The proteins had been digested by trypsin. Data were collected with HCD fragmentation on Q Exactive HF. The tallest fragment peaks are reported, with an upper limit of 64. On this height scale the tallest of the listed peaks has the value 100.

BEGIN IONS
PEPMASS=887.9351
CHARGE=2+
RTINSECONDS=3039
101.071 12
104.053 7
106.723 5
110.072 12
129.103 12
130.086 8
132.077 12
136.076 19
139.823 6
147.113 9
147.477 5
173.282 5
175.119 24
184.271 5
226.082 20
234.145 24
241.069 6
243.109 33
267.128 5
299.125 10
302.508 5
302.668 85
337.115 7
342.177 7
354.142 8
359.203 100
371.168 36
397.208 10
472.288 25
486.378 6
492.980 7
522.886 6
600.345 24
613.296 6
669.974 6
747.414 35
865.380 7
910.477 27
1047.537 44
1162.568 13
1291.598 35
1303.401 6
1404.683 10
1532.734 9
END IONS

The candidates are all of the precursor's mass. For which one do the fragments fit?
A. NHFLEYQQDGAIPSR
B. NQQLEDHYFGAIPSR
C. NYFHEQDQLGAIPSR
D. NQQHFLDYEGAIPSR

The answer is B.

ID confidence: secure
Fragment assignments:
* 175.12 = y1
* 359.20 = y3
* 472.29 = y4
* 600.35 = y6
* 747.41 = y7
* 910.48 = y8
* 1047.54 = y9
* 1162.57 = y10
* 1291.60 = y11
* 1404.68 = y12
* 1532.73 = y13
* 243.11 = b2
* 371.17 = b3
* 613.30 = b5
* 865.38 = b7
* 342.18 = y3-17
* 226.08 = b2-17
* 354.14 = b3-17
* 101.07 = imm. Q
* 110.07 = imm. H
* 136.08 = imm. Y